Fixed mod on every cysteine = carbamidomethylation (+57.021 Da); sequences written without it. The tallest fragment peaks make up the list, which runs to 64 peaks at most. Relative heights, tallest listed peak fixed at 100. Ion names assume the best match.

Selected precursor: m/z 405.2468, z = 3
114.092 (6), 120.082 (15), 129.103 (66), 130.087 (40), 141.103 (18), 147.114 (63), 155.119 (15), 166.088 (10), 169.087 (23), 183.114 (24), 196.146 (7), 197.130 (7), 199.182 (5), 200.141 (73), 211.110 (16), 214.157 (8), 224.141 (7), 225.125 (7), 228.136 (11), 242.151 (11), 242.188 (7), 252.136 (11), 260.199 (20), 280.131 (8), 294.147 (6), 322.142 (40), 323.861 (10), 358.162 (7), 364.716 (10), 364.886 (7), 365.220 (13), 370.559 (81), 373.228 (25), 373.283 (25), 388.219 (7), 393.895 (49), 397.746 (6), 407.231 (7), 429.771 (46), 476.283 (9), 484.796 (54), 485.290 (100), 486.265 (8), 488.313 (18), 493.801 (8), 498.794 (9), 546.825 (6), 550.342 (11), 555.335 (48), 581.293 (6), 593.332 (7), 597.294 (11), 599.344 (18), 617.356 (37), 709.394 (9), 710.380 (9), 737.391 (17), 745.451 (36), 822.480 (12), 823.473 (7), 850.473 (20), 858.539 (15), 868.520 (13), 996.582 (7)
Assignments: 147.114 [y1 +K] | 260.199 [y2 +I] | 373.283 [y3 +L] | 488.313 [y4 +D] | 617.356 [y5 +E] | 745.451 [y6 +K] | 373.228 [y6++] | 858.539 [y7 +I] | 429.771 [y7++] | 493.801 [y8++ +Q] | 550.342 [y9++ +I] | 228.136 [b2 +NI] | 129.103 [y1-H2O] | 130.087 [y1-NH3] | 242.188 [y2-H2O] | 599.344 [y5-H2O] | 364.716 [y6-NH3++] | 484.796 [y8-H2O++] | 485.290 [y8-NH3++] | 211.110 [b2-NH3] | 709.394 [b6-NH3] | 200.141 [a2] | 214.157 [internal-IQ-CO] | 242.151 [internal-IQ] | 358.162 [internal-EDL]
Sequences that fit:
#1 NIQIKEDLIK | near certain
Modifications: none
Protein: Myomegalin (PDE4DIP, Q5VU43)
Protein positions: 803-812
Organism: Homo sapiens
Neutral mass: 1212.719 Da
Residues whose order the peaks leave open: none

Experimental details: Source organism: Homo sapiens. Peptides were generated by digestion with trypsin. These are HCD spectra.